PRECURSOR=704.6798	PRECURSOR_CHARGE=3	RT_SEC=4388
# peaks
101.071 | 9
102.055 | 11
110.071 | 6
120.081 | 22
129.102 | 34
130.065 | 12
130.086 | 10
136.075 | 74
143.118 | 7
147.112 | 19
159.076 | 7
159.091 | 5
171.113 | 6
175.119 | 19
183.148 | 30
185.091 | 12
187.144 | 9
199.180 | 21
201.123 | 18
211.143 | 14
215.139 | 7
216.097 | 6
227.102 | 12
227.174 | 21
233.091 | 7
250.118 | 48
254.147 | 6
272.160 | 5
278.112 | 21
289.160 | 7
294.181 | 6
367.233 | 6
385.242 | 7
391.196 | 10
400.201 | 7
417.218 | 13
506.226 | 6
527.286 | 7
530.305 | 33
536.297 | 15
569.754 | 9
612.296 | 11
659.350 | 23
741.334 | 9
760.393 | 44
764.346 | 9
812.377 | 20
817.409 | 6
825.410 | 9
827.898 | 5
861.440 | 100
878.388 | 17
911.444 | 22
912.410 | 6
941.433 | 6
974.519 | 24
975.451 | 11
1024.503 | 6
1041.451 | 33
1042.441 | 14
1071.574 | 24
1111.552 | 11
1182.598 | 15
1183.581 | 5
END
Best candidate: NYIDKDEYPITTELQNR
Posterior probability: 99%
PTMs: none | Elemental formula: C92H142N24O33 | Backbone bonds with an ion: 13 of 16 | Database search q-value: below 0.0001 | Observed mass: 2111.018 Da
Marked peaks: 101.071: imm. Q, 102.055: imm. E, 136.075: imm. Y, 175.119: y1, 183.148: int PI-CO, 187.144: int IT-CO, 211.143: int PI, 215.139: int IT, 250.118: a2, 278.112: b2, 289.160: y2, 391.196: b3, 400.201: y3-NH3, 417.218: y3, 506.226: b4, 527.286: y9-H2O++, 530.305: y4, 536.297: y9++, 569.754: b9++, 659.350: y5, 760.393: y6, 861.440: y7, 878.388: b7, 974.519: y8, 1041.451: b8, 1071.574: y9

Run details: The sample material stems from Marchantia polymorpha. The digestion used trypsin. Peptides were fragmented with HCD and the spectra were recorded on Q Exactive Plus.